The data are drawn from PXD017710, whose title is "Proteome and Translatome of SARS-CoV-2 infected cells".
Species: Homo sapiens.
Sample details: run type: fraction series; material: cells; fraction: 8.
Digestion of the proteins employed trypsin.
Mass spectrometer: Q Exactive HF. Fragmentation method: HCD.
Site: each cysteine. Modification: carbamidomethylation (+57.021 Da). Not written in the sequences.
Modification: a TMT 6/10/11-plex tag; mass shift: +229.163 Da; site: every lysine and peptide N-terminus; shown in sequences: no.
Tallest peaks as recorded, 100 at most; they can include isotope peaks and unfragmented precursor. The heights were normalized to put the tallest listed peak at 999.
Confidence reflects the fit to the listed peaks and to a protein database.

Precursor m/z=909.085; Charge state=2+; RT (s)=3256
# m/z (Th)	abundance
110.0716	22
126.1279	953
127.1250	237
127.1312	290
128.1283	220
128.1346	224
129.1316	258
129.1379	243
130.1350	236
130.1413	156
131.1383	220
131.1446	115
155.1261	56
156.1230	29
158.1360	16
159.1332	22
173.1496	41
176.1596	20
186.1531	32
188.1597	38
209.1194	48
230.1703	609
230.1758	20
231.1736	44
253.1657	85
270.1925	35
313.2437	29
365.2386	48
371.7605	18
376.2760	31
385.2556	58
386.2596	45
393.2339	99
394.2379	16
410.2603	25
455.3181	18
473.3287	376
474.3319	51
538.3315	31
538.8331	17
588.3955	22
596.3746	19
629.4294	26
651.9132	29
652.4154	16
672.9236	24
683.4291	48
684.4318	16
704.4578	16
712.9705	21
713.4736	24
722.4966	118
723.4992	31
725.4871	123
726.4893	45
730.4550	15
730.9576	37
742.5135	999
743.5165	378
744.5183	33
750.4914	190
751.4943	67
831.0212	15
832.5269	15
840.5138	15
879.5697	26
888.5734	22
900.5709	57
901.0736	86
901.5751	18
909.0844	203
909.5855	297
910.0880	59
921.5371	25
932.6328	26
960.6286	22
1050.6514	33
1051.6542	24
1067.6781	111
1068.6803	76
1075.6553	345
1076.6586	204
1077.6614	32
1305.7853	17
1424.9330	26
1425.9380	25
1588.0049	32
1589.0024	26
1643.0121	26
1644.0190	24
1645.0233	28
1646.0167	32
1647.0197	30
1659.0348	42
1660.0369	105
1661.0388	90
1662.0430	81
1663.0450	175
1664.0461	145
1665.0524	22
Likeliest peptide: YKPLDLRPK
ID confidence: 99%
Elemental formula: C77[13C]12H148N17[15N]3O19 | Protein: Large ribosomal subunit protein uL29 (RPL35, P42766) | Position in protein: 78-86 | Observed mass: 1816.155 Da | Order not shown by the fragments: P3-L4
Annotated peaks:
126.1279 reporter ion
127.1250 reporter ion
127.1312 reporter ion
128.1283 reporter ion
128.1346 reporter ion
129.1316 reporter ion
129.1379 reporter ion
130.1350 reporter ion
130.1413 reporter ion
131.1383 reporter ion
131.1446 reporter ion
230.1703 cleaved tag
231.1736 cleaved tag iso1
270.1925 internal-LR
365.2386 a1
371.7605 y4++
376.2760 y1
393.2339 b1
394.2379 b1 iso1
455.3181 y2-H2O
473.3287 y2
474.3319 y2 iso1
538.3315 b5++
538.8331 b5++ iso1
629.4294 y3
672.9236 b7++
683.4291 internal-KPLD
684.4318 internal-KPLD iso1
704.4578 y8-NH3++
712.9705 y8++
713.4736 y8++ iso1
722.4966 a2
723.4992 a2 iso1
725.4871 y4-NH3
726.4893 y4-NH3 iso1
742.5135 y4
743.5165 y4 iso1
744.5183 y4 iso2
750.4914 b2
751.4943 b2 iso1
840.5138 y5-NH3
900.5709 prec-NH3++
901.0736 prec-NH3++ iso1
901.5751 prec-NH3++ iso2
909.0844 prec++
909.5855 prec++ iso1
910.0880 prec++ iso2
932.6328 a4
960.6286 b4
1050.6514 y7-NH3
1051.6542 y7-NH3 iso1
1067.6781 y7
1068.6803 y7 iso1
1075.6553 b5
1076.6586 b5 iso1
1077.6614 b5 iso2
1424.9330 y8
1425.9380 y8 iso1